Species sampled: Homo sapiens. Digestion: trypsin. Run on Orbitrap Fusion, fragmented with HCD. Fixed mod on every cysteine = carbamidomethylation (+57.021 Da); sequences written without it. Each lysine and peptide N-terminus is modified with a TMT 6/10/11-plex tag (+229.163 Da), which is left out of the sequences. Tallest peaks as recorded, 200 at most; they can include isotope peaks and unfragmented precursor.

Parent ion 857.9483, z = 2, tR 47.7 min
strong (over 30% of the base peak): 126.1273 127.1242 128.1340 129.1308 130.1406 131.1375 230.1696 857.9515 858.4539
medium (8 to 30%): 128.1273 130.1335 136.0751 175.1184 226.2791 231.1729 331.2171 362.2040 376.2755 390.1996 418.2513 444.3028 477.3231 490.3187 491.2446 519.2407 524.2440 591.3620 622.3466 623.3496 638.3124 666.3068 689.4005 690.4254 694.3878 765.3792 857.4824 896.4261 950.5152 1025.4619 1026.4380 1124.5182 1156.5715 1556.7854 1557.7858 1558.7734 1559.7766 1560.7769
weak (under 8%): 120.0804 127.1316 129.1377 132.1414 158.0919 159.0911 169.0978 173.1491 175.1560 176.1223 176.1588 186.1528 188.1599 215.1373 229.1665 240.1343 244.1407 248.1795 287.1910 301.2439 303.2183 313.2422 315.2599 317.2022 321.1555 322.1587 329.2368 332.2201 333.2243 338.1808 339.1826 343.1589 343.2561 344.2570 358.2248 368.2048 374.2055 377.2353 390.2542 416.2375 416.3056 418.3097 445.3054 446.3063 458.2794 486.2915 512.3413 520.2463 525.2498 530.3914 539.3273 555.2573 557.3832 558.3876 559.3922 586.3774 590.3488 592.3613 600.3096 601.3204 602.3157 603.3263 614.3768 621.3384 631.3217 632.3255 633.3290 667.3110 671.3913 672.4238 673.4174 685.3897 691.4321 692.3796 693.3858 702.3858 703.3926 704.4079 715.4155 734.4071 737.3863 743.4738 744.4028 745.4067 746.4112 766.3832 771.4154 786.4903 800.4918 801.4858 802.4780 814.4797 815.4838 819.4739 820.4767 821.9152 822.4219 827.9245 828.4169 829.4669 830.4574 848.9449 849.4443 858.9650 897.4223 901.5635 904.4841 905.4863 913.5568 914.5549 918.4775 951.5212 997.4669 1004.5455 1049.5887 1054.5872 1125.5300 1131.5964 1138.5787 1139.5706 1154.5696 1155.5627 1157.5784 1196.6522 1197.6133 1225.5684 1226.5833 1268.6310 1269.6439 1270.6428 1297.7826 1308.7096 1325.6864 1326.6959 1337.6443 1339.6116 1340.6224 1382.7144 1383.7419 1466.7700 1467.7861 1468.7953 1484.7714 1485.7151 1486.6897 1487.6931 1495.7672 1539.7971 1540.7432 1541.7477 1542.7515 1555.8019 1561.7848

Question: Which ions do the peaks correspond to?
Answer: 120.0804: F immonium, 126.1273: reporter ion, 127.1242: reporter ion, 127.1316: reporter ion, 128.1273: reporter ion, 128.1340: reporter ion, 129.1308: reporter ion, 129.1377: reporter ion, 130.1335: reporter ion, 130.1406: reporter ion, 131.1375: reporter ion, 132.1414: reporter ion 13C, 230.1696: tag ion, 231.1729: tag ion 13C, 362.2040: a1, 376.2755: y1, 390.1996: b1, 490.3187: y2, 491.2446: a2, 519.2407: b2, 520.2463: b2 13C, 591.3620: y3, 592.3613: y3 13C, 638.3124: a3, 666.3068: b3, 667.3110: b3 13C, 672.4238: y4-H2O, 673.4174: y4-NH3, 690.4254: y4, 691.4321: y4 13C, 737.3863: a4, 765.3792: b4, 766.3832: b4 13C, 819.4739: y5, 820.4767: y5 13C, 848.9449: precursor-H2O(2+), 849.4443: precursor-NH3(2+), 857.9515: precursor(2+), 858.4539: precursor(2+) 13C, 896.4261: b5, 897.4223: b5 13C, 950.5152: y6, 951.5212: y6 13C, 997.4669: a6, 1025.4619: b6, 1049.5887: y7, 1124.5182: b7, 1125.5300: b7 13C, 1196.6522: y8, 1225.5684: b8, 1325.6864: y9, 1326.6959: y9 13C, 1339.6116: b9, 1340.6224: b9 13C

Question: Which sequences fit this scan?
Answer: CEFVMEVTNK
Match probability: 99%

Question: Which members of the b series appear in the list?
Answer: b1, b2, b3, b4, b5, b6, b7, b8 and b9.